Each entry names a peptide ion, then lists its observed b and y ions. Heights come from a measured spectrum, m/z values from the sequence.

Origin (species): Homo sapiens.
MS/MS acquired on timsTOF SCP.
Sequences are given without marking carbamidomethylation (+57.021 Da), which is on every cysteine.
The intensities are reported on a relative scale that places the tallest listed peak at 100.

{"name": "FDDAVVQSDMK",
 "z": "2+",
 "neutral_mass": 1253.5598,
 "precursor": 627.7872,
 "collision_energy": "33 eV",
 "peaks": [[378.13,71,"b3"],[393.18,67,"y3"],[449.17,100,"b4"],[480.21,70,"y4"],[548.24,32,"b5"],[608.27,48,"y5"],[647.30,50,"b6"],[707.34,54,"y6"],[775.36,6,"b7"],[806.41,44,"y7"],[877.44,59,"y8"],[992.47,36,"y9"],[1107.50,27,"y10"],[1108.46,99,"b10"]]}

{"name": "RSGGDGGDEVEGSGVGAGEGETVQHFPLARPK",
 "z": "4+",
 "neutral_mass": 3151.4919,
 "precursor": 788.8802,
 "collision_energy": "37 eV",
 "peaks": [[473.21,98,"b5"],[530.22,59,"b11^2"],[647.37,95,"y11^2"],[681.44,69,"y6"],[711.90,100,"y12^2"],[831.32,80,"b9"],[833.44,94,"y15^2"],[897.47,79,"y17^2"],[1059.43,67,"b11"],[1112.06,38,"y22^2"]]}

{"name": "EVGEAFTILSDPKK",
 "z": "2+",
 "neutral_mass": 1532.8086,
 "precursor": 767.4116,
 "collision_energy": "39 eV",
 "peaks": [[286.14,56,"b3"],[372.26,65,"y3"],[415.18,52,"b4"],[486.22,65,"b5"],[487.29,83,"y4"],[574.32,61,"y5"],[633.29,100,"b6"],[687.40,81,"y6"],[734.34,19,"b7"],[800.49,27,"y7"],[847.42,56,"b8"],[901.54,58,"y8"],[1048.60,62,"y9"],[1119.64,30,"y10"],[1248.68,39,"y11"],[1305.70,38,"y12"]]}

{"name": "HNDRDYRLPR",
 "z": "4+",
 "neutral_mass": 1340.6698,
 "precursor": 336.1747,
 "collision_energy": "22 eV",
 "peaks": [[272.17,40,"y2"],[319.64,64,"b5^2"],[352.71,100,"y5^2"],[367.14,47,"b3"],[385.26,55,"y3"],[410.23,54,"y6^2"]]}

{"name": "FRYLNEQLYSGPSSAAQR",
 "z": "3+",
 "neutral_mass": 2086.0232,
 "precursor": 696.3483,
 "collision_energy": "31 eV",
 "peaks": [[358.69,61,"y7^2"],[374.21,32,"y3"],[387.20,58,"y8^2"],[412.21,50,"b6^2"],[430.71,47,"y9^2"],[445.25,66,"y4"],[476.24,46,"b7^2"],[512.25,37,"y10^2"],[532.28,44,"y5"],[532.78,100,"b8^2"],[568.79,54,"y11^2"],[580.32,28,"b4"],[614.31,62,"b9^2"],[619.32,63,"y6"],[632.82,41,"y12^2"],[657.83,27,"b10^2"],[694.37,33,"b5"],[716.37,45,"y7"],[734.86,46,"b12^2"],[773.39,41,"y8"],[823.41,17,"b6"],[860.42,56,"y9"],[892.43,46,"y16^2"],[951.47,31,"b7"],[1023.49,24,"y10"],[1064.55,37,"b8"],[1136.57,16,"y11"],[1371.67,39,"b11"]]}

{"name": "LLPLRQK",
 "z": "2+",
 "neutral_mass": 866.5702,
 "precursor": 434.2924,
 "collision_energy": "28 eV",
 "peaks": [[275.17,25,"y2"],[431.27,24,"y3"],[544.36,41,"y4"],[593.41,22,"b5"],[641.41,100,"y5"],[721.47,11,"b6"],[754.49,11,"y6"]]}

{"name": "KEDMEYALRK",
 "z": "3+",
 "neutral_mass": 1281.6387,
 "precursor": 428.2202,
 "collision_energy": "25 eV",
 "peaks": [[325.70,58,"y5^2"],[373.17,86,"b3"],[390.22,57,"y6^2"],[416.30,100,"y3"],[487.34,90,"y4"],[504.21,45,"b4"],[513.26,67,"y8^2"],[568.77,70,"b9^2"],[577.78,88,"y9^2"],[633.25,53,"b5"],[650.40,51,"y5"],[779.44,35,"y6"],[796.32,57,"b6"],[1025.51,23,"y8"]]}

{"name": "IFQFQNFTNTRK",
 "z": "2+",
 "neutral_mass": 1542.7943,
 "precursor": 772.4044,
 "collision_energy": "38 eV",
 "peaks": [[261.16,54,"b2"],[303.21,57,"y2"],[389.22,58,"b3"],[404.26,68,"y3"],[518.30,100,"y4"],[536.29,78,"b4"],[619.35,41,"y5"],[664.35,47,"b5"],[766.42,71,"y6"],[880.46,50,"y7"],[1008.52,49,"y8"],[1140.55,34,"b9"],[1155.59,50,"y9"],[1283.65,74,"y10"]]}

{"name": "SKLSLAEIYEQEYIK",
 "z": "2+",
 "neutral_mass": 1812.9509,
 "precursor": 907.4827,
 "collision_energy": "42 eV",
 "peaks": [[216.13,21,"b2"],[329.22,44,"b3"],[416.25,30,"b4"],[423.26,27,"y3"],[529.33,32,"b5"],[552.30,21,"y4"],[600.37,100,"b6"],[680.36,52,"y5"],[729.41,35,"b7"],[809.40,30,"y6"],[842.50,31,"b8"],[972.47,32,"y7"],[1005.56,35,"b9"],[1085.55,23,"y8"],[1134.60,42,"b10"],[1214.59,19,"y9"],[1262.66,8,"b11"],[1285.63,19,"y10"],[1391.71,23,"b12"],[1485.75,21,"y12"],[1598.83,21,"y13"]]}

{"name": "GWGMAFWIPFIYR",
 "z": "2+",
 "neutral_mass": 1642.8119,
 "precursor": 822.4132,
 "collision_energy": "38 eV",
 "peaks": [[301.13,33,"b3"],[432.17,30,"b4"],[451.27,55,"y3"],[503.21,77,"b5"],[598.33,23,"y4"],[650.28,100,"b6"],[695.39,60,"y5"],[808.47,55,"y6"],[836.35,40,"b7"],[949.44,32,"b8"],[994.55,33,"y7"],[1046.49,30,"b9"],[1141.62,43,"y8"],[1212.66,43,"y9"],[1400.72,28,"y11"]]}

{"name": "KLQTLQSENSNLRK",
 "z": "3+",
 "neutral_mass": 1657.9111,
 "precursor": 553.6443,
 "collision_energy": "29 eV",
 "peaks": [[356.72,100,"b6^2"],[366.21,78,"y6^2"],[430.73,77,"y7^2"],[471.29,53,"b4"],[530.34,42,"y4"],[538.28,84,"y9^2"],[584.38,53,"b5"],[594.82,95,"y10^2"],[617.37,95,"y5"],[645.34,70,"y11^2"],[709.37,74,"y12^2"],[712.44,43,"b6"],[731.42,54,"y6"],[765.92,77,"y13^2"],[860.46,37,"y7"],[928.51,38,"b8"],[947.49,8,"y8"]]}